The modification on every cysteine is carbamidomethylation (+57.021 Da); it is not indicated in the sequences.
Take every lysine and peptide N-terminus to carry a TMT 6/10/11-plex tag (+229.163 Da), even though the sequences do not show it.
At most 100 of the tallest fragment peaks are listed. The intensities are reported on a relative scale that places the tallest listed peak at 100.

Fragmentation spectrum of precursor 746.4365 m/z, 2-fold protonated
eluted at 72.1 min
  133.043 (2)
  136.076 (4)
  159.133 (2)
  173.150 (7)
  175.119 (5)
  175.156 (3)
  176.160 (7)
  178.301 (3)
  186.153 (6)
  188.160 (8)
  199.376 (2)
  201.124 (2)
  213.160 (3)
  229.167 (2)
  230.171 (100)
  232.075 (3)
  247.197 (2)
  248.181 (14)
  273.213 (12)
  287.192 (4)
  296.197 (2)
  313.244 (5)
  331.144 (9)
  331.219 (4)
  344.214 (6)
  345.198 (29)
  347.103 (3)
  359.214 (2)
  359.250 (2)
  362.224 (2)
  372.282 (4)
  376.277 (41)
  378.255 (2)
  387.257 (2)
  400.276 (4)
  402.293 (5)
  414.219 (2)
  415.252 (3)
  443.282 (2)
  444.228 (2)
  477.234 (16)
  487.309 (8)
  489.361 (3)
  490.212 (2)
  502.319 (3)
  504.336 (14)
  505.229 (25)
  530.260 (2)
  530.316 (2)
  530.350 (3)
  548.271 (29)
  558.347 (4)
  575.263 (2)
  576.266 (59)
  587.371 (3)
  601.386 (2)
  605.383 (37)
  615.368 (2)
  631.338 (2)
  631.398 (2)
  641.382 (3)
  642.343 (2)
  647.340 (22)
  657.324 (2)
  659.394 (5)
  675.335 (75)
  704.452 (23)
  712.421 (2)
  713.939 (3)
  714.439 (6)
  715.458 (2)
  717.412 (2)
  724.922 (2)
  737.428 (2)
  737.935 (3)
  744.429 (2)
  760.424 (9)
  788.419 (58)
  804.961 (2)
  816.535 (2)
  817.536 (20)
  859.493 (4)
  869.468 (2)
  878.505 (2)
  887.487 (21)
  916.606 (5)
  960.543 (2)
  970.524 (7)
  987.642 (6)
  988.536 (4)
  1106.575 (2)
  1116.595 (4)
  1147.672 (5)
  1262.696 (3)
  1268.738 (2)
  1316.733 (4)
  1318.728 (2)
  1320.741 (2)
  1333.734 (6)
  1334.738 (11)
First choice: DCAVIVTQK
Confidence: 99%
Precursor error: +3.5 ppm; Intensity explained: 75%; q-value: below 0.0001; Protein: Proteasome subunit alpha type-6 (Psma6, Q9QUM9); Location: 46-54; Protein's organism: Mus musculus; Precursor neutral mass: 1490.858 Da
Marked peaks:
ion	m/z
immonium C(cam)	133.04
internal-VT	201.12
internal-VI	213.16
tag ion	230.17
internal-CA	232.08
internal-CAV	331.14
y(4)-NH3++	344.21
b(1)	345.20
y(1)-NH3	359.25
y(1)	376.28
internal-CAVI	444.23
a(2)	477.23
y(2)-NH3	487.31
y(2)	504.34
b(2)	505.23
a(3)	548.27
b(3)	576.27
y(3)-H2O	587.37
y(3)	605.38
a(4)	647.34
b(4)-H2O	657.32
b(4)	675.34
y(4)	704.45
parent-H2O++	737.43
parent-H2O++ M+1	737.94
a(5)	760.42
b(5)	788.42
y(5)	817.54
a(6)	859.49
b(6)	887.49
y(6)	916.61
a(7)	960.54
b(7)-H2O	970.52
y(7)	987.64
b(7)	988.54
b(8)	1116.60
y(8)	1147.67

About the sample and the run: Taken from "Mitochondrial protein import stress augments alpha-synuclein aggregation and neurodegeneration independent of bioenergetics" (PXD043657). The sample material stems from Mus musculus. The sample: material: spinal cord, Triton X-100 insoluble fraction; extract: 0.5% Triton X-100 insoluble fraction. Proteins were cut into peptides with trypsin. These spectra were measured on Orbitrap Fusion Lumos.